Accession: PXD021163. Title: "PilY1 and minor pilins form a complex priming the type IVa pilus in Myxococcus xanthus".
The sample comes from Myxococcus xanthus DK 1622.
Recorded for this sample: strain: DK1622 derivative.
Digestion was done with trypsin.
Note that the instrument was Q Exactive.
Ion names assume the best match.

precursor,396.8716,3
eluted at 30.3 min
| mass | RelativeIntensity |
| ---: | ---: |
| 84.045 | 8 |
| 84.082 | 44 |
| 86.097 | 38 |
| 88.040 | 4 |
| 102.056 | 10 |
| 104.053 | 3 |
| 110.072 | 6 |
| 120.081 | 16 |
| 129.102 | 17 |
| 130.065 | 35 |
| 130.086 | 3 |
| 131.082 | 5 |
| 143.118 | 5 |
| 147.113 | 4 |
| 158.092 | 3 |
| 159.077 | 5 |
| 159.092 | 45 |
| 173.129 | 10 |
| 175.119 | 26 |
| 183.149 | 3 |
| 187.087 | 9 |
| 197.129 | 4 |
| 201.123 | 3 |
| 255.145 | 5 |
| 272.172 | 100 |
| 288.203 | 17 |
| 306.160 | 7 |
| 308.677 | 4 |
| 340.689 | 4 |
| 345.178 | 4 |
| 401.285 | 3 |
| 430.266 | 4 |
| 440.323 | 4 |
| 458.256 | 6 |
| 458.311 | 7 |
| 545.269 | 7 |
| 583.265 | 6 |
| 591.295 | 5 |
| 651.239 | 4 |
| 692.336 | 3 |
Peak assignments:
  175.12 y(1) +R
  272.17 y(2) +P
  545.27 y(5) +SAD
  345.18 b(3) +KTD
  158.09 y(1)-NH3
  255.15 y(2)-NH3
  131.08 int. SA-CO
  159.08 int. SA
  84.08 imm K-NH3
  86.10 imm L/I
  88.04 imm D
  159.09 imm W
Candidate: KTDLWSADPR, probability 99%
Mods: none
Elemental formula: C52H81N15O17
Calculated mass: 1187.5935 Da
Mass error: -0.4 ppm
Share of listed intensity explained: 58%
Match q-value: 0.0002
Residues whose order the peaks leave open: K1-D3, L4-W5, S6-D8